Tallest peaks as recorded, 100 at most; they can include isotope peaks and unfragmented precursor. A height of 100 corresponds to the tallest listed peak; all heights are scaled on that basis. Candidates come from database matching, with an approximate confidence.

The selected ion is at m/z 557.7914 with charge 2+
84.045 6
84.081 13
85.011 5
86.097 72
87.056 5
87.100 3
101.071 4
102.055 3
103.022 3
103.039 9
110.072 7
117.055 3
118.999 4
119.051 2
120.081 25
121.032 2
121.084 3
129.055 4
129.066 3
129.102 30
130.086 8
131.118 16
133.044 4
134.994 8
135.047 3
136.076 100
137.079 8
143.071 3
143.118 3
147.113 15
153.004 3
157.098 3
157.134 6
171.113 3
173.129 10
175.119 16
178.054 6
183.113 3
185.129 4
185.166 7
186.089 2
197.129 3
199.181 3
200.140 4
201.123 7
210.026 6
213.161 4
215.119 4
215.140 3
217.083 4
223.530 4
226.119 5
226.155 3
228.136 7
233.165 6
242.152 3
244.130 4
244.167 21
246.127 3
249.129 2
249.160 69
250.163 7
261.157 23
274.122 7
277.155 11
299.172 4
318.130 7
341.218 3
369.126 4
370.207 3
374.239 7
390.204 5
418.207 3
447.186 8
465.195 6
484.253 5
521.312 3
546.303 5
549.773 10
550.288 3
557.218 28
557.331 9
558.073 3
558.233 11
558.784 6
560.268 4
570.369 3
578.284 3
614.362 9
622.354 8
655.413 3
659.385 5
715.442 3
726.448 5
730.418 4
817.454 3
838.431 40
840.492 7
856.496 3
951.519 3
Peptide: YLSETFLNK 0.99
Modified residues: none | Precursor error: -2.1 ppm | Intensity explained: 58% | Source protein: RNA exonuclease 1 (RNH70, P53331) | Residues: 345-353
Ion assignments: 147.11: y1+, 261.16: y2+, 374.24: y3+, 521.31: y4+, 622.35: y5+, 838.43: y7+, 951.52: y8+, 277.16: b2+, 129.10: y1-H2O+, 130.09: y1-NH3+, 244.13: y2-NH3+, 249.16: a2+, 173.13: int. LS-CO, 183.11: int. LS-H2O, 200.14: int. LN-CO, 201.12: int. LS, 217.08: int. SE, 228.14: int. LN, 318.13: int. SET, 465.20: int. SETF, 84.05: immonium E-H2O, 84.08: immonium K-NH3, 86.10: immonium L/I, 87.06: immonium N, 102.06: immonium E, 120.08: immonium F, 136.08: immonium Y, 87.10: immonium L/I iso1, 121.08: immonium F iso1, 137.08: immonium Y iso1, 250.16: a2+ iso1

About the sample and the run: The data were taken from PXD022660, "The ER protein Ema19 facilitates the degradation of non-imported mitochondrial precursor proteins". Species in the dataset: Chlamydomonas reinhardtii and Saccharomyces cerevisiae. Sample details: material: cell lysate; medium: full medium with 2% glucose; extract: GFP-Trap co-immunoprecipitation, on-bead tryptic digest. Protein cleavage by trypsin. Measurements were performed with Q Exactive HF as the instrument. The peak lists were processed by MaxQuant, which moves fragments of known charge to their 1+ m/z.